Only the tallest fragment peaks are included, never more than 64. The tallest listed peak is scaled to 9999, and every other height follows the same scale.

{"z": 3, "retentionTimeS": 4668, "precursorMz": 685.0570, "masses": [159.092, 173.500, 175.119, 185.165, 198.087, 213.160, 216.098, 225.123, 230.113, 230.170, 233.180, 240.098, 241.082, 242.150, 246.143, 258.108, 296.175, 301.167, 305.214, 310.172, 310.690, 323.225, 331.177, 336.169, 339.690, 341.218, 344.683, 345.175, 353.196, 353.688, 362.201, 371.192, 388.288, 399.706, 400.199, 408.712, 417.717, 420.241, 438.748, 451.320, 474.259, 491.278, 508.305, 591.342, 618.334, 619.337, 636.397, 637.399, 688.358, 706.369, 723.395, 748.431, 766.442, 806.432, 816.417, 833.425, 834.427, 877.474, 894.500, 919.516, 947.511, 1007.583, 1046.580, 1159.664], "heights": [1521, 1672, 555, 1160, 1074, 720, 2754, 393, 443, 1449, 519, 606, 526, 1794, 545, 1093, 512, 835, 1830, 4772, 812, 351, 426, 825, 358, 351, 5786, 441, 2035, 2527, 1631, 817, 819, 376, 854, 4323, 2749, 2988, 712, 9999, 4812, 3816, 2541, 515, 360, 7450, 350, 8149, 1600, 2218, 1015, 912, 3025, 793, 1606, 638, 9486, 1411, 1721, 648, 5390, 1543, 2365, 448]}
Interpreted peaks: y1 +K(+304.21) = 451.320; y2 +W = 637.399; y3 +E = 766.442; y4 +Q = 894.500; y5 +L = 1007.583; b1 +(+304.21)-D = 420.241; b2 +A = 491.278; b3 +Q = 619.337; b4 +S = 706.369; b5 +Q = 834.427; b6 +L = 947.511; b7 +V = 1046.580; b8 +L = 1159.664; y2-NH3^2 = 310.690; y3-H2O = 748.431; y4-NH3 = 877.474; y4-H2O^2 = 438.748; b4-H2O = 688.358; b5-H2O = 816.417; a3 = 591.342; a5 = 806.432; a6 = 919.516; int. LV-CO = 185.165; int. QS-H2O = 198.087; int. LV = 213.160; int. QS = 216.098; int. QE-CO = 230.113; int. QE-H2O = 240.098; int. QL = 242.150; int. QE = 258.108; int. QLV = 341.218; int. LQE = 371.192; Imm-W = 159.092; cleaved tag = 305.214
Peptide: (+304.21)-DAQSQLVLQEWK(+304.21) 0.99
Modified residues: a TMTpro tag on the N-terminus and a TMTpro tag on K12
Molecular formula: C80[13C]14H151N19[15N]4O27
Monoisotopic mass: 2052.1501 Da
Bonds covered: 11 of 11
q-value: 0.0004
Order taken from the database: none

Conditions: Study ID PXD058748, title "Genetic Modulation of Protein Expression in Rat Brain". Taxonomy: Rattus norvegicus. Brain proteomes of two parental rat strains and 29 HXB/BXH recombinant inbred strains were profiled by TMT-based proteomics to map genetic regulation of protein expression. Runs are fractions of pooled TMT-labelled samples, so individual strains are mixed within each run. Protein digestion was performed with trypsin. Spectra were recorded on Orbitrap Fusion using HCD fragmentation.